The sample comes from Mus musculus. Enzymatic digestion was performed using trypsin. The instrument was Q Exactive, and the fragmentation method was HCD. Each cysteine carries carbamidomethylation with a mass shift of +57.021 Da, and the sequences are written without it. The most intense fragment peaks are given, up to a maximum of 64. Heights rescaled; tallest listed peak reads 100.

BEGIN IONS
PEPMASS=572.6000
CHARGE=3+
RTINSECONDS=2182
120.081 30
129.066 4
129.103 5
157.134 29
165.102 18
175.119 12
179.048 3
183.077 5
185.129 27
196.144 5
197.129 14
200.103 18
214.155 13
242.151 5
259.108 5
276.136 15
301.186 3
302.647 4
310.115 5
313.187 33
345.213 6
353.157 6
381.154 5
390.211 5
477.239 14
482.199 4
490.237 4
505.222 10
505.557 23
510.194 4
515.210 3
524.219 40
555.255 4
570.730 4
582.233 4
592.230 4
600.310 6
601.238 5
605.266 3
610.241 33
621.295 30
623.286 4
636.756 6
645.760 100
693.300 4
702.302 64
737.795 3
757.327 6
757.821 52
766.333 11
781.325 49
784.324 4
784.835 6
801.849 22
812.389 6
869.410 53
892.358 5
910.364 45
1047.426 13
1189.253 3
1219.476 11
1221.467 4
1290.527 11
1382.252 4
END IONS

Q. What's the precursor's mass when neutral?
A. Evaluating 3 × (m/z − 1.00728) gives 1714.778 Da.

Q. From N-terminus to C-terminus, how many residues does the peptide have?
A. 16 residues long.

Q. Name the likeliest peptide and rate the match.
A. LAQIAGDHECGSSSQR
Confidence: 99%

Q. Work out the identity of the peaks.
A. {"175.12": "y1", "390.21": "y3", "477.24": "y4", "621.30": "y6", "781.33": "y7", "910.36": "y8", "1047.43": "y9", "524.22": "y9(2+)", "1219.48": "y11", "610.24": "y11(2+)", "645.76": "y12(2+)", "702.30": "y13(2+)", "766.33": "y14(2+)", "801.85": "y15(2+)", "185.13": "b2", "313.19": "b3", "892.36": "y8-H2O", "515.21": "y9-H2O(2+)", "601.24": "y11-H2O(2+)", "636.76": "y12-H2O(2+)", "693.30": "y13-H2O(2+)", "757.33": "y14-H2O(2+)", "757.82": "y14-NH3(2+)", "157.13": "a2", "129.07": "internal AG", "200.10": "internal AQ", "214.16": "internal QI-CO", "242.15": "internal QI", "310.12": "internal GDH", "381.15": "internal AGDH"}

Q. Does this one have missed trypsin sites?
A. No missed cleavages.

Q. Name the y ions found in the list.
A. y1, y3, y4, y6, y7, y8, y9, y11, y12, y13, y14 and y15.

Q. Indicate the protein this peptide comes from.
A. Inner nuclear membrane protein Man1 (Lemd3, Q9WU40), residues 548 to 563.